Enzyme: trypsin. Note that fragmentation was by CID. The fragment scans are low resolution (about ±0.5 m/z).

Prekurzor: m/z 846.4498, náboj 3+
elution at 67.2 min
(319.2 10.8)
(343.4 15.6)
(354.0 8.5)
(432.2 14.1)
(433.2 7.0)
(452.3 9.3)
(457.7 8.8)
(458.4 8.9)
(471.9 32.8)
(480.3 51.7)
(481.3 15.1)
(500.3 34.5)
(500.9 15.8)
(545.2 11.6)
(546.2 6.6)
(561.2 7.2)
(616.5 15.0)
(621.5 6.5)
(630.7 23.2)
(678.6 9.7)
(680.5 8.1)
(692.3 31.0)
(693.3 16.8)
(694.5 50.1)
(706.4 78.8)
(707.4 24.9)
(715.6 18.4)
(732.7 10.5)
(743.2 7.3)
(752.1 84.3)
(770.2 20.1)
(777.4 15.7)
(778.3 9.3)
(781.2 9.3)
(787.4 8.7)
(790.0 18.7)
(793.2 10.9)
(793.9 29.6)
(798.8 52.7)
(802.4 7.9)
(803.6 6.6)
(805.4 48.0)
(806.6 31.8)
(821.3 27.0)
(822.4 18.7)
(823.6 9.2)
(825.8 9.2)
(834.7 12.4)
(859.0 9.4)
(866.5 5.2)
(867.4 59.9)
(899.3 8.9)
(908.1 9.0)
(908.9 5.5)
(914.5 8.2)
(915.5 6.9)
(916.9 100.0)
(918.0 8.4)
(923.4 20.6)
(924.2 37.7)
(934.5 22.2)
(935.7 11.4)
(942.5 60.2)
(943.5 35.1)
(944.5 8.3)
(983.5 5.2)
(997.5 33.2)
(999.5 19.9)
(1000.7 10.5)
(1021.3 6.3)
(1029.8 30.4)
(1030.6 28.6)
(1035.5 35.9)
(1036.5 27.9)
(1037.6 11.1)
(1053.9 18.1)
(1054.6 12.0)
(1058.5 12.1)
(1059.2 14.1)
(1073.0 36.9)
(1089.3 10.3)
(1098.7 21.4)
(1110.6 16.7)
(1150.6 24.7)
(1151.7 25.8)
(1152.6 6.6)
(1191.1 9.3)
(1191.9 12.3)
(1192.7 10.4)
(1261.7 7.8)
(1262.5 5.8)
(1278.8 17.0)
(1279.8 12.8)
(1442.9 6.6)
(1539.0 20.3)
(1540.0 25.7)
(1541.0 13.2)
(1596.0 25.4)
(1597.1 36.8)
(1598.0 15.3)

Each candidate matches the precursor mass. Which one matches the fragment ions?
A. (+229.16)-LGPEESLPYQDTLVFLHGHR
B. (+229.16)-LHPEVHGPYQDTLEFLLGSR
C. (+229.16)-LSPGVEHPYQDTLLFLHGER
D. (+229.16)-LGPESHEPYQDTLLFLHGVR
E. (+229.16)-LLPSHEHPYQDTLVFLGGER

B, namely (+229.16)-LHPEVHGPYQDTLEFLLGSR.

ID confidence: 99%
Assigned peaks: {"319.2": "y3", "432.2": "y4", "545.2": "y5", "692.3": "y6", "821.3": "y7", "934.5": "y8", "1035.5": "y9", "1150.6": "y10", "1278.8": "y11", "770.2": "y13++", "798.8": "y14++", "867.4": "y15++", "916.9": "y16++", "1029.8": "y18++", "480.3": "b2", "706.4": "b4", "354.0": "b4++", "805.4": "b5", "942.5": "b6", "471.9": "b6++", "999.5": "b7", "500.3": "b7++", "694.5": "b10++", "752.1": "b11++", "802.4": "b12++", "859.0": "b13++", "923.4": "b14++", "787.4": "b5-H2O", "452.3": "a2", "914.5": "b14-H2O++ or a6", "481.3": "b2 13C", "693.3": "y6 13C", "707.4": "b4 13C", "806.6": "b5 13C", "935.7": "y8 13C", "943.5": "b6 13C", "1000.7": "b7 13C", "1036.5": "y9 13C", "1279.8": "y11 13C"}